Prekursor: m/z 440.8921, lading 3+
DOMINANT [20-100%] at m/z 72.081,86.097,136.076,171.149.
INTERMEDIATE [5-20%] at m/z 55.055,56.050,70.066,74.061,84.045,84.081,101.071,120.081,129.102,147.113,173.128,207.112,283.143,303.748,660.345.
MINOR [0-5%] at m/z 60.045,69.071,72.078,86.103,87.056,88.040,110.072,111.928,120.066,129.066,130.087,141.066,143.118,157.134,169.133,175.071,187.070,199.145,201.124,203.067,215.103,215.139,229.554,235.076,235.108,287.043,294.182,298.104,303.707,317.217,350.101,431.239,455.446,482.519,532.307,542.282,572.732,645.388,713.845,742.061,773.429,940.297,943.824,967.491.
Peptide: VVDSM(+15.99)ITQHFK
Confidence: very strong, 99%
Alternatives: none found
Precursor mass error: +0.1 ppm; Intensity explained: 66%; Backbone bonds with an ion: 6 of 10; Protein match: Phosphoketolase (FTRO_0080320, A0A3F3H105); Species: Fructobacillus tropaeoli; Neutral mass: 1319.654 Da
Assignments: 147.113: y_1, 74.061: y_1 2+, 294.182: y_2, 431.239: y_3, 660.345: y_5, 773.429: y_6, 199.145: b_2, 129.102: y_1-H2O, 130.087: y_1-NH3, 171.149: a_2, 175.071: DS-CO internal, 203.067: DS internal, 215.103: VD internal, 215.139: IT internal, 235.076: SM(+15.99) internal, 350.101: DSM(+15.99) internal, 60.045: imm S, 72.081: imm V, 84.045: imm Q-NH3, 84.081: imm K-NH3, 86.097: imm L/I, 88.040: imm D, 101.071: imm Q, 110.072: imm H, 120.081: imm F

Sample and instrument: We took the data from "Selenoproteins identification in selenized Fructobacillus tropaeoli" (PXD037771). The analysed material came from Fructobacillus tropaeoli. Experimental condition: strain: CRL 2034; material: cell-free extract; medium: MRSf; time: 24 h growth; extract: size-exclusion chromatography selenium peak fraction, trypsin digest. Digestion enzyme: trypsin. Spectra from Q Exactive HF, fragmentation method HCD.